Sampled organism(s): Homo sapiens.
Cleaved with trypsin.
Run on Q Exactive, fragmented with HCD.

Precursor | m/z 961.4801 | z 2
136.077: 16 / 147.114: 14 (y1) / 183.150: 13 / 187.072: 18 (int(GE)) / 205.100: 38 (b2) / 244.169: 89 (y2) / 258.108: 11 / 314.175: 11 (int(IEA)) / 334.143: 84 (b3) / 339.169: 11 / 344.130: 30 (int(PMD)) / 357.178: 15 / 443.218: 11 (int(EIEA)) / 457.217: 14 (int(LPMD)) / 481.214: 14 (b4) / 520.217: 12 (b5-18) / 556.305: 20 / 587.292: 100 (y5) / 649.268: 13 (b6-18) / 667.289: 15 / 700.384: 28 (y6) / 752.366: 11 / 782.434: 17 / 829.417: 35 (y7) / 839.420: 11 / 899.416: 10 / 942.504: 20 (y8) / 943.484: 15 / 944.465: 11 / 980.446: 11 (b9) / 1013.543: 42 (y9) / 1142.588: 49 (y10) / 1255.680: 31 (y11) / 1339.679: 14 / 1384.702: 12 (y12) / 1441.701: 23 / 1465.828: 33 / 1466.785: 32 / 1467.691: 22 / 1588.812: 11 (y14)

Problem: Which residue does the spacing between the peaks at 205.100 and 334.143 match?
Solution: Observed 129.043, residue mass 129.043, matched to glutamate (E).

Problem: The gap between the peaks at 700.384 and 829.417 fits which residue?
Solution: The separation is 129.033, consistent with glutamate (E) at residue mass 129.043.

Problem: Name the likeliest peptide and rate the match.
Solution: FGEFGEIEAIELPMDPK
Est. probability: 99%
Alternatives: none

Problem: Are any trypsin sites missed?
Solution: No missed cleavages.

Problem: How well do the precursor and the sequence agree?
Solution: The calculated m/z is 961.4662, so the error is +14.4 ppm.